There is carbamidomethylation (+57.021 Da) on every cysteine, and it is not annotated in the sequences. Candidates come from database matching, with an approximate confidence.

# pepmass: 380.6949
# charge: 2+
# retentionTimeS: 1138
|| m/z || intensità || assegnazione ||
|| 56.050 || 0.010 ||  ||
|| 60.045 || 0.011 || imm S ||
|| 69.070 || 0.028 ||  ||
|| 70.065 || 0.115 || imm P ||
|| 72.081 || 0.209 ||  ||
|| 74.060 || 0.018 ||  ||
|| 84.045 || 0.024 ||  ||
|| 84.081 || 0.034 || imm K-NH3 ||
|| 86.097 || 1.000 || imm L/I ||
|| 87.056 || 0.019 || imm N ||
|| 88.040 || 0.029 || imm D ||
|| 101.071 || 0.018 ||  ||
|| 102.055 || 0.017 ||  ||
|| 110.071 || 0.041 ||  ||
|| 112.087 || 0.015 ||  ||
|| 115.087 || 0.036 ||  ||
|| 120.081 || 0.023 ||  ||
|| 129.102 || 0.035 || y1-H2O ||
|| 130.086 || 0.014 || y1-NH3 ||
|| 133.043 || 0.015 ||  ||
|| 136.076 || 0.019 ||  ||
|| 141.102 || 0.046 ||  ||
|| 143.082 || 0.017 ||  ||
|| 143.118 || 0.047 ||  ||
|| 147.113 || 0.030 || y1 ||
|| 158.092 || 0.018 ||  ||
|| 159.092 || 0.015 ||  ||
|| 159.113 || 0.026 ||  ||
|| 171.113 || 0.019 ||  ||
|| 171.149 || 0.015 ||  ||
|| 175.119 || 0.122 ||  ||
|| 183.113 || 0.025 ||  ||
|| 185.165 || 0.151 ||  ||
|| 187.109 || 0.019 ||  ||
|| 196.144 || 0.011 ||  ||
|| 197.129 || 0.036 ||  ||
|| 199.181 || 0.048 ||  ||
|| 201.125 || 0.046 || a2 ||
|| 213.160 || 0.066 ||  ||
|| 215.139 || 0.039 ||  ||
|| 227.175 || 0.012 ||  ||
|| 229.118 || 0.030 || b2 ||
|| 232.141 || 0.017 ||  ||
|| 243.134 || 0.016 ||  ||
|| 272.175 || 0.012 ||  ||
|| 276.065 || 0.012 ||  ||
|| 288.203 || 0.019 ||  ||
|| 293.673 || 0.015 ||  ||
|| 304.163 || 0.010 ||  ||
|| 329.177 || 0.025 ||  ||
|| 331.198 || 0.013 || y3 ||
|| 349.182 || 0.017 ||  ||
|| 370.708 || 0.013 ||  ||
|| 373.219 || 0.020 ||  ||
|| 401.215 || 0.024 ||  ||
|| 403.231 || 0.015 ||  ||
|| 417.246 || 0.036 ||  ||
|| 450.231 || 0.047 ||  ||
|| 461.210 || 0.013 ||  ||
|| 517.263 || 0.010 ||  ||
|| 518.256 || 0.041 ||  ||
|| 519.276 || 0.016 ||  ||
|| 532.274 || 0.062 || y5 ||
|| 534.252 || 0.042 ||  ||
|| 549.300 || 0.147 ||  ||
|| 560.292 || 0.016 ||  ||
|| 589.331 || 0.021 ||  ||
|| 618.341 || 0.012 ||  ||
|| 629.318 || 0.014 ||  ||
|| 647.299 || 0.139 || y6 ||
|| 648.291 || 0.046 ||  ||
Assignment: LDSNPSK [moderate, 65%] or another sequence or form [very weak, 35%]

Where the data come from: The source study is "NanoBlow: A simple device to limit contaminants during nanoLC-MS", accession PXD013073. The sample material stems from Mus musculus. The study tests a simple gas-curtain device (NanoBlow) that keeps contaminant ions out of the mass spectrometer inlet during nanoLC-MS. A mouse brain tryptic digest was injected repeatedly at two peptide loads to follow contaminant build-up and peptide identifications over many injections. Experimental condition: material: brain tryptic digest; dose: 100 ng peptide injected. Cleavage enzyme: trypsin. The spectra come from Q Exactive, and fragmentation was by HCD.